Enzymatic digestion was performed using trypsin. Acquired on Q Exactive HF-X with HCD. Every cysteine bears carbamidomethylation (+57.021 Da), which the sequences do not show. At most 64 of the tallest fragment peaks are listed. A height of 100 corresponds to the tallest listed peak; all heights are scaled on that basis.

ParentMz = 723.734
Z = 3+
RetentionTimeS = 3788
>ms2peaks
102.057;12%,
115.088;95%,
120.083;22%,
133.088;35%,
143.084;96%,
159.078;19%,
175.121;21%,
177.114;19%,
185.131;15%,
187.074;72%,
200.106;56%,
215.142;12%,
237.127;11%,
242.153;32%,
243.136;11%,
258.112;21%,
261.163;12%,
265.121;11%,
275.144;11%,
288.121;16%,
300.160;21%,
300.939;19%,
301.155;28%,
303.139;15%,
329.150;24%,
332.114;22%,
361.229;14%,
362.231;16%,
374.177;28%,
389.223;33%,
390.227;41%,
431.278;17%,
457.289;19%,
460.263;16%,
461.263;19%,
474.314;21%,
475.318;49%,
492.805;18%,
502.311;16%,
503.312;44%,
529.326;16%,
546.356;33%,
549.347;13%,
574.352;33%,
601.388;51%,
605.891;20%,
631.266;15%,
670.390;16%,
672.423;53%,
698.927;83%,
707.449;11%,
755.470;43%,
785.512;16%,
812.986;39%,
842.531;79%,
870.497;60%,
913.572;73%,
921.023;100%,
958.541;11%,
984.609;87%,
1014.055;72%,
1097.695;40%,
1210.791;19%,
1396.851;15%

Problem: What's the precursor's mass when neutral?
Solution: A neutral mass of 2168.180 Da follows from (m/z − 1.00728) × 3.

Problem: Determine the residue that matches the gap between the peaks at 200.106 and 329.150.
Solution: Subtraction gives 129.044, which matches the residue mass of glutamate (E) (129.043).

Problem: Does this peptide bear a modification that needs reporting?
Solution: No modification to report.

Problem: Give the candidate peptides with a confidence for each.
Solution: AAGETDDLGELLAAGLAGIQKR, probability 0.99

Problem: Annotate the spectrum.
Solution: immonium E = 102.057, a2 = 115.088, b2 = 143.084, internal GE-28 = 159.078, y1 = 175.121, internal LA = 185.131, internal GE = 187.074, b3 = 200.106, internal EL-28 = 215.142, internal IQ = 242.153, internal EL = 243.136, internal AGE = 258.112, internal GET = 288.121, internal LGE = 300.160, a4 = 301.155, b4 = 329.150, internal TDD = 332.114, y3 = 431.278, y9^2+ = 457.289, y10^2+ = 492.805, y11^2+ = 549.347, y5 = 601.388, y12^2+ = 605.891, y6 = 672.423, y14^2+ = 698.927, y15^2+ = 755.470, y7 = 785.512, y16^2+ = 812.986, y8 = 842.531, y17^2+ = 870.497, y9 = 913.572, y18^2+ = 921.023, y10 = 984.609, y20^2+ = 1014.055, y11 = 1097.695, y12 = 1210.791, y14 = 1396.851

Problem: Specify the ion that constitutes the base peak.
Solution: m/z 921.023 represents y18^2+, namely the last 18 residues (TDDLGELLAAGLAGIQKR), charge 2+.